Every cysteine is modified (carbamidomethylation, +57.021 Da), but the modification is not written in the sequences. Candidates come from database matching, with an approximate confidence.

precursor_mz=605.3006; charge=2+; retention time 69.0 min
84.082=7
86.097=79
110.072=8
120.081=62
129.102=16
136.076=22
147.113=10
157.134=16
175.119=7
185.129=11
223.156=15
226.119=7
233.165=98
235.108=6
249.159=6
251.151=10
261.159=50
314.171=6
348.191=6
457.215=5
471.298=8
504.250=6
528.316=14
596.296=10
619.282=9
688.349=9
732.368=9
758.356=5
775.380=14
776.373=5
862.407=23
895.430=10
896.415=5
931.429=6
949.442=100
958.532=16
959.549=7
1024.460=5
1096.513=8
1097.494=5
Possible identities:
1) LFSSSCGPINK (confidence 99%)
Mods: only the fixed ones
Formula: C52H84N14O17S
Explained intensity: 74%
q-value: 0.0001
Protein's organism: Saccharomyces cerevisiae
Order taken from the database: P8-I9
Assignments: 84.082 imm K-NH3 | 86.097 imm L/I | 120.081 imm F | 129.102 y1-H2O | 147.113 y1 | 233.165 a2 | 235.108 int(FS) | 261.159 b2 | 348.191 b3 | 471.298 y4 | 504.250 b5-H2O | 528.316 y5 | 596.296 precursor-H2O 2+ | 688.349 y6 | 758.356 y7-NH3 | 775.380 y7 | 862.407 y8 | 931.429 b9-H2O | 949.442 b9 | 1096.513 y10

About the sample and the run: The biological source of the sample is Saccharomyces cerevisiae. Sample details: treatment: anti-FLAG pull-down (bait Xrn1-FLAG); extract: SDS-PAGE in-gel tryptic digest. Proteins were cut into peptides with trypsin. Instrument = Q Exactive; fragmentation = HCD.